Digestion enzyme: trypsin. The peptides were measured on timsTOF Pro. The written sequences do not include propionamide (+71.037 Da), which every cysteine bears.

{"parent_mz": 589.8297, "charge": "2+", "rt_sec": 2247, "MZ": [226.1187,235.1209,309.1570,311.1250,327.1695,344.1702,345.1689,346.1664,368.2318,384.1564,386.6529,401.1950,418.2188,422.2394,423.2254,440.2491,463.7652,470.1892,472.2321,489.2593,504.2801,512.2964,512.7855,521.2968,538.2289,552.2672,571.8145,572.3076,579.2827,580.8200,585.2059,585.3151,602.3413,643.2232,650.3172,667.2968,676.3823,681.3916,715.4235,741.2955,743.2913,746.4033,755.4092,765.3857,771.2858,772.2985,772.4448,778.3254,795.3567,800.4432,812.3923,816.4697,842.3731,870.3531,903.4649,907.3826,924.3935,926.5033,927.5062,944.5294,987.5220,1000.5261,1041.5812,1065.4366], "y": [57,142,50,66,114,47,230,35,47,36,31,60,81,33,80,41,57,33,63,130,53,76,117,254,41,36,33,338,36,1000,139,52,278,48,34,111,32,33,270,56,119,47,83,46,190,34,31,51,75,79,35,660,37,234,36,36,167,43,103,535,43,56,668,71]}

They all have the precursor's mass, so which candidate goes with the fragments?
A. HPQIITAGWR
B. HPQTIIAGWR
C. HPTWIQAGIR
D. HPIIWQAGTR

B, that is, HPQTIIAGWR. The b and y ions that match come to 7 for A, 9 for B, 5 for C and 4 for D.

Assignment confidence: firm
Ions assigned: y3 +GWR 418.22; y4 +A 489.26; y5 +I 602.34; y6 +I 715.42; y7 +T 816.47; y8 +Q 944.53; y9 +P 1041.58; y9++ 521.30; b2 +HP 235.12; y2-NH3 344.17; y3-NH3 401.20; y4-NH3 472.23; y5-NH3 585.32; y8-NH3 927.51; y8-H2O++ 463.77; y9-NH3++ 512.79; b3-H2O 345.17; b8-H2O 800.44; parent-H2O++ 580.82; internal PQ 226.12; internal PQTI 440.25